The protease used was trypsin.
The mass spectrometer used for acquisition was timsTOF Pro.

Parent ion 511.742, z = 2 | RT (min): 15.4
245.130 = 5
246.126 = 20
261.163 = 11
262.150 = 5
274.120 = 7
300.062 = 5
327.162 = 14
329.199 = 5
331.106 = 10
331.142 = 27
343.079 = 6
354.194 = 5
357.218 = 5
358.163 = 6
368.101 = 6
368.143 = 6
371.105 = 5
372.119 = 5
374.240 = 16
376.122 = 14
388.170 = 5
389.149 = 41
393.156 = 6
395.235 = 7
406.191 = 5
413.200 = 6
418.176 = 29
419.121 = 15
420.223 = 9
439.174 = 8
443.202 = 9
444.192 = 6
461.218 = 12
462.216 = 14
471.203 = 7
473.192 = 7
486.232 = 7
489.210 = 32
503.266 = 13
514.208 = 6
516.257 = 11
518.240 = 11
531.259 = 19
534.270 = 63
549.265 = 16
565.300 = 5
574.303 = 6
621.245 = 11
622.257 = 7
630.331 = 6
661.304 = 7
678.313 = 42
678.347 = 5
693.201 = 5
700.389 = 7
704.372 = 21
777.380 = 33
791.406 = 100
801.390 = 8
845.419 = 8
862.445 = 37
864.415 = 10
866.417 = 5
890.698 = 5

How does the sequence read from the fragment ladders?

The precursor appears at m/z 511.742 with charge 2+; its neutral mass is 1021.469 Da.

y ladder from the C-terminus, baseline water + proton = 19.018:
y(n) 374.240: +355.222 = a gap that this step does not resolve
y(n) 534.270: +160.030 = C(+57.02)
y(n) 704.372: +170.102 = a gap that could be A + V, or G + L/I
y(n) 791.406: +87.034 = S
y(n) 862.445: +71.039 = A
From: last y ion; to: whole peptide (MH+); difference: 160.03 = C(+57.02)

The b series goes from the N-terminus, and its starting value is a proton (1.007):
b(n) 376.122: +375.115 = a gap that this step does not resolve
b(n) 489.210: +113.088 = L/I

b 376.122 plus y 704.372 differs from the neutral mass plus two protons by 57.01 = G

What the steps support is C(cam)ASGLC(cam)[355.222]; they leave the rest open. Leu and Ile weigh the same, so both are written L.

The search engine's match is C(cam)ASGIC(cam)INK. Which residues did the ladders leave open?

355.222 Da is INK, whose residues add up to 355.222.
Calculated mass 1021.468 Da; observed 1021.469 Da.

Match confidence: secure
Fragment assignments:
374.240,y3
534.270,y4
704.372,y6
791.406,y7
862.445,y8
376.122,b4
489.210,b5
357.218,y3-NH3
516.257,y4-H2O
630.331,y5-NH3
845.419,y8-NH3
471.203,b5-H2O
461.218,a5
331.142,GIC(cam) internal
418.176,SGIC(cam) internal